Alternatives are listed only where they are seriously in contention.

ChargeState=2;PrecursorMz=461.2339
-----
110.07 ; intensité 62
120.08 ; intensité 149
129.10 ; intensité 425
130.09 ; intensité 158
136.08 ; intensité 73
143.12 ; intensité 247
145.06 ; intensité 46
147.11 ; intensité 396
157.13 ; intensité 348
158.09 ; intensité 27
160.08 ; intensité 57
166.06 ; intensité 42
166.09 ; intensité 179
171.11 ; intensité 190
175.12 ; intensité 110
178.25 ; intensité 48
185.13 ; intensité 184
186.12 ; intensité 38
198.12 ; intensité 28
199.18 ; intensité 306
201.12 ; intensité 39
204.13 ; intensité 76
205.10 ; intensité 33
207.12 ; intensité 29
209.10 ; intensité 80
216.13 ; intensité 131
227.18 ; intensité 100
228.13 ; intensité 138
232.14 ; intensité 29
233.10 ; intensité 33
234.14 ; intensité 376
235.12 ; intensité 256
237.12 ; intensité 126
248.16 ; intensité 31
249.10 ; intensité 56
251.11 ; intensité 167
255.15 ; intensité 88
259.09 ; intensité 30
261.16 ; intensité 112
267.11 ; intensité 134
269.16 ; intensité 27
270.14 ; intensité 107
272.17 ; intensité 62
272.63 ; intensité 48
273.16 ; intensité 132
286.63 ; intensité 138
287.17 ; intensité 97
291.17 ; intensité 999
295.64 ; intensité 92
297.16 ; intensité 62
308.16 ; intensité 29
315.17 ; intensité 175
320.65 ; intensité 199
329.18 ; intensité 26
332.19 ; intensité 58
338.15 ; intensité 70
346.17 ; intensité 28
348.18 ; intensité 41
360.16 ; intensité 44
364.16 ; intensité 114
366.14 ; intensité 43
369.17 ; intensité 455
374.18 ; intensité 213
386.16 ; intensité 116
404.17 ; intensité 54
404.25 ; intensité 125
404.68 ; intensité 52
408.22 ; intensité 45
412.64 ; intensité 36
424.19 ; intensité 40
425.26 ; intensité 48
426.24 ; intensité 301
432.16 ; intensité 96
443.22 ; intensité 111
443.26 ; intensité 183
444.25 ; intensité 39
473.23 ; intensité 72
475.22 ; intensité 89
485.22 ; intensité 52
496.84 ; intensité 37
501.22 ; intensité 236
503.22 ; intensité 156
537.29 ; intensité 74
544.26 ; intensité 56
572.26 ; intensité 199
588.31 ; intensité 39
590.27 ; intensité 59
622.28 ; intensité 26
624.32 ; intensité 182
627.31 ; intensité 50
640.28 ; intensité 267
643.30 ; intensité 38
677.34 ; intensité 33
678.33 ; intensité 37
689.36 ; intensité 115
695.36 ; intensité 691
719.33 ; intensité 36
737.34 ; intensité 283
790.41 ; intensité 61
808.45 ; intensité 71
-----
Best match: IAPHEHAF
Assignment confidence: 0.99
Competing matches: none
Modifications: none
Chemical formula: C43H60N12O11
Mass error: +3.0 ppm
Order not fixed by the main ion series: I1-A2, H4-E5
Peak annotations: 166.09 y1+; 237.12 y2+; 374.18 y3+; 640.28 y5+; 320.65 y5++; 737.34 y6+; 369.17 y6++; 185.13 b2+; 485.22 y4-H2O+; 622.28 y5-H2O+; 719.33 y6-H2O+; 360.16 y6-H2O++; 157.13 a2+; 338.15 int(EHA); 364.16 int(PHE); 386.16 int(HEH-H2O); 404.17 int(HEH); 501.22 int(PHEH); 572.26 int(PHEHA); 110.07 imm(H); 120.08 imm(F)

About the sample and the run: Species: Moorella thermoacetica ATCC 39073. Digestion enzyme: trypsin. Fragmentation: HCD; instrument: Orbitrap Fusion Lumos.